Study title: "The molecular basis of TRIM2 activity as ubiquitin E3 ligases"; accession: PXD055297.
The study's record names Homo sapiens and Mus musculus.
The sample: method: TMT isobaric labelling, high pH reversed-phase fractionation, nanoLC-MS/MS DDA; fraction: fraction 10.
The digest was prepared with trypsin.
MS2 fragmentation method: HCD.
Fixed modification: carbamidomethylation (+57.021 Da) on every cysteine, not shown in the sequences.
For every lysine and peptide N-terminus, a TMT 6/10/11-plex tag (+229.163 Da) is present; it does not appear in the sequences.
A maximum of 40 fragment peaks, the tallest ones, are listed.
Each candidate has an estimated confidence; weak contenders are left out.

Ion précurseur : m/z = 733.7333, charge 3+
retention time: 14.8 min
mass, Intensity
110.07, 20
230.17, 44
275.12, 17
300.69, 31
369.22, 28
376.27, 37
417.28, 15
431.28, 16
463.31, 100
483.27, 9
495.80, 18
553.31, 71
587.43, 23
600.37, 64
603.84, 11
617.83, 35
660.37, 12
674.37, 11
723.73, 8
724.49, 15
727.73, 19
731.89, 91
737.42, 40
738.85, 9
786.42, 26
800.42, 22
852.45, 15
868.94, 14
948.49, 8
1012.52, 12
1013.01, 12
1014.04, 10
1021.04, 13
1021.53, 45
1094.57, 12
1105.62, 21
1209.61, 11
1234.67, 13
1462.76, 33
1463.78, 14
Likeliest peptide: KHHEDEIDHHSK
Est. probability: 0.99
Mods: only the fixed ones
Molecular formula: C87[13C]12H154N25[15N]3O28
Calculated monoisotopic mass: 2198.1801 Da
Mass error: -0.9 ppm
Matched intensity: 81%
Cleavages seen: 11 of 11
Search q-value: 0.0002
Residues whose order the peaks leave open: none
Assignments: 110.07 (imm H), 230.17 (tag ion), 275.12 (HH internal), 300.69 (y3 2+), 369.22 (y4 2+), 376.27 (y1), 431.28 (b3 2+), 463.31 (y2), 483.27 (y6 2+), 495.80 (b4 2+), 553.31 (b5 2+), 587.43 (b1), 600.37 (y3), 617.83 (b6 2+), 674.37 (b7 2+), 724.49 (b2), 727.73 (precursor-H2O 3+), 731.89 (b8 2+), 737.42 (y4), 800.42 (b9 2+), 852.45 (y5), 868.94 (b10 2+), 1094.57 (y7), 1105.62 (b5), 1209.61 (y8), 1234.67 (b6), 1462.76 (b8)